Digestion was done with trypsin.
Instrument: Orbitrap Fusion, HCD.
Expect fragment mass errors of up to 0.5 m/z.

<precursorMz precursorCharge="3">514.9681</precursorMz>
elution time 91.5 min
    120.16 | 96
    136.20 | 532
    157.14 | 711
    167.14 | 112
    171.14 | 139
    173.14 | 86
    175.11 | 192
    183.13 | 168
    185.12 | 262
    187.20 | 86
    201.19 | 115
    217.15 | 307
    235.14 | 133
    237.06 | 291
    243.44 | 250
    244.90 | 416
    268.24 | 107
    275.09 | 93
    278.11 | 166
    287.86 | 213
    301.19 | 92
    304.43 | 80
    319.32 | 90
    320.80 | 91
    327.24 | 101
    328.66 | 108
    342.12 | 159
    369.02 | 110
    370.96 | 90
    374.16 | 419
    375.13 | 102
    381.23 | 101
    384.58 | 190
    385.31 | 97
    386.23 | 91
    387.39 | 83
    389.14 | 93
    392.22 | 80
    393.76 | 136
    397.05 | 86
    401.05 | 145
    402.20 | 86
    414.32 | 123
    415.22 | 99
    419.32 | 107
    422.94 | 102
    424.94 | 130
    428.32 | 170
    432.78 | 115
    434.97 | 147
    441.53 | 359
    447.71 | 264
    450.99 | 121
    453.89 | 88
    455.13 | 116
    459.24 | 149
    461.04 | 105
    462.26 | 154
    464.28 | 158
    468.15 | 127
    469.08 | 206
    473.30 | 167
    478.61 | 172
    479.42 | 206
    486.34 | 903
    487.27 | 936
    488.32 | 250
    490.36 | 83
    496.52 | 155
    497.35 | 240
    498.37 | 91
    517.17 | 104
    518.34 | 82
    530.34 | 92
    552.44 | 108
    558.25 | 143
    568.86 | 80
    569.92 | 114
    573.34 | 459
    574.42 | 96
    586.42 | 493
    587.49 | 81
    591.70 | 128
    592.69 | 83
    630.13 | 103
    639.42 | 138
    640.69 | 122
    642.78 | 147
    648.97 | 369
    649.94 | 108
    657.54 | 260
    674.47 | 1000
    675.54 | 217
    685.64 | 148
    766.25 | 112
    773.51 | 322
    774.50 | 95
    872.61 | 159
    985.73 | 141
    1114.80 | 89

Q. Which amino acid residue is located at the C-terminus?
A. Arginine (R).

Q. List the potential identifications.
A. AIPFELVVTSPLTR [99%]

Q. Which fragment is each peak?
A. y1+ 175.11; y4+ 486.34; y5+ 573.34; y6+ 674.47; y7+ 773.51; y8+ 872.61; b2+ 185.12; b2-H2O+ 167.14; a5+ 530.34; a2+ or y1-H2O+ 157.14; b5+ or y10++ 558.25; immonium F 120.16; y5+ isotope 574.42; y6+ isotope 675.54; y7+ isotope 774.50

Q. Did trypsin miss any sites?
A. No missed cleavages.

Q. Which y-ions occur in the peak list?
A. y1, y4, y5, y6, y7 and y8.

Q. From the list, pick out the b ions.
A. b2.

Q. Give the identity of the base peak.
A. The signal at m/z 674.47 is annotated y6+: the last 6 residues (TSPLTR), charge 1+.